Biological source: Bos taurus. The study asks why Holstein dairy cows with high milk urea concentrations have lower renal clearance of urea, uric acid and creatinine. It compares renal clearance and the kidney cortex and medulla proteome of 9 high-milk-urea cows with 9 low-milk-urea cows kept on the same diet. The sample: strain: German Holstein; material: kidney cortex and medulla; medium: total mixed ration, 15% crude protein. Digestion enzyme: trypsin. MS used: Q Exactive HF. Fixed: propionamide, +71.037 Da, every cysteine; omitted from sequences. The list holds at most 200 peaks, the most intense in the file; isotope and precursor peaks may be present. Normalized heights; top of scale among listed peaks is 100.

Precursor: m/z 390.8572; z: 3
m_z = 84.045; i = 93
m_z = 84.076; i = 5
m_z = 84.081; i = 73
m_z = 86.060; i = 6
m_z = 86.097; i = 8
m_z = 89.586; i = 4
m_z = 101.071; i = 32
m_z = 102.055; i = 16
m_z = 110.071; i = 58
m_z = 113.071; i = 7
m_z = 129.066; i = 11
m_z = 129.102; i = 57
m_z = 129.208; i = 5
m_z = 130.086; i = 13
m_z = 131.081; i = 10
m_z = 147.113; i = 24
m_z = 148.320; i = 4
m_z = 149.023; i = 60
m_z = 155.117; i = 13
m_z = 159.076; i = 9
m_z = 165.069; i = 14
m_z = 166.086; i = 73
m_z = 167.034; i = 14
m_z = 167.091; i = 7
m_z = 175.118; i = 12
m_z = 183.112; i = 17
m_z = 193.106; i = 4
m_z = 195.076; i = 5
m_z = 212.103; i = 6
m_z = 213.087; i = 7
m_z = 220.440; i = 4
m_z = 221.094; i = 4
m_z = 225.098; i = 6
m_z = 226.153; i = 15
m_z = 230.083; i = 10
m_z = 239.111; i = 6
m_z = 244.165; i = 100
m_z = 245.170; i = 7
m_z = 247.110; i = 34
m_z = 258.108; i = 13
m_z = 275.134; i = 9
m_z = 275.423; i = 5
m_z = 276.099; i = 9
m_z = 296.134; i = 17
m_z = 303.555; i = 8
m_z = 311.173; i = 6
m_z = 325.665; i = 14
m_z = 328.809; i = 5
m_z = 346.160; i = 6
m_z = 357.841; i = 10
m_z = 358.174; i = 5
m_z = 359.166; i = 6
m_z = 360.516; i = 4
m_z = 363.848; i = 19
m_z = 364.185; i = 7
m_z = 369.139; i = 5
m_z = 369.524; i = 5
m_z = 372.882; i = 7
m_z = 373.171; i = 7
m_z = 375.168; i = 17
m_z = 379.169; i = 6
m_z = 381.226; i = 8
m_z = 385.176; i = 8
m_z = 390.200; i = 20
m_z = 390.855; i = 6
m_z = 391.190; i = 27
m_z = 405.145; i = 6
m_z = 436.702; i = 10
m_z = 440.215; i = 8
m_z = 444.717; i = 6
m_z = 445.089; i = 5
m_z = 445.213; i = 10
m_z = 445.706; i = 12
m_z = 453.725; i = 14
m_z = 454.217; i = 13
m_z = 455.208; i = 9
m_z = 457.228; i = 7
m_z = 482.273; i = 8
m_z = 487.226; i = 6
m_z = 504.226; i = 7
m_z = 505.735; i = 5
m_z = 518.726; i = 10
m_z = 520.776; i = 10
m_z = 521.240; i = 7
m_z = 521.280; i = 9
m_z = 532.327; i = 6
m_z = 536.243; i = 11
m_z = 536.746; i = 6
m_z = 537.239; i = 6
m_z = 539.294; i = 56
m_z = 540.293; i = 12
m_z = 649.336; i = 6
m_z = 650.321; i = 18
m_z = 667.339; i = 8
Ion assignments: y1 +K 147.113; y2 +P 244.165; y3 +H 381.226; y4 +T 482.273; y5 +G 539.294; y6 +Q 667.339; y9++ +M(+15.99)QE 536.243; b2 +VM(+15.99) 247.110; b3 +Q 375.168; y1-H2O 129.102; y1-NH3 130.086; y2-H2O 226.153; y6-H2O 649.336; y6-NH3 650.321; y6-NH3++ 325.665; y8-H2O++ 453.725; y8-NH3++ 454.217; b2-CH4SO 183.112; b3-CH4SO 311.173; b4-CH4SO 440.215; p-CH4SO+++ 369.524; p-NH3+++ 385.176; p+++ 390.855; int GTH 296.134; int M(+15.99)QE 405.145; imm(E-H2O) 84.045; imm(K-NH3) 84.081; imm(Q) 101.071; imm(E) 102.055; imm(H) 110.071; y2 isotope 245.170; y9++ isotope 536.746; y5 isotope 540.293
Candidate sequences: {"VM(+15.99)QEQGTHPK": 0.99}
Molecular formula: C48H79N15O17S
Monoisotopic mass: 1169.5499 Da
Mass error: -0.1 ppm
Matched intensity: 56%
Protein: Myosin-9 (MYH9, F1MQ37)
Residues: 546-555
Species: Bos taurus
Residues the ladder does not order: none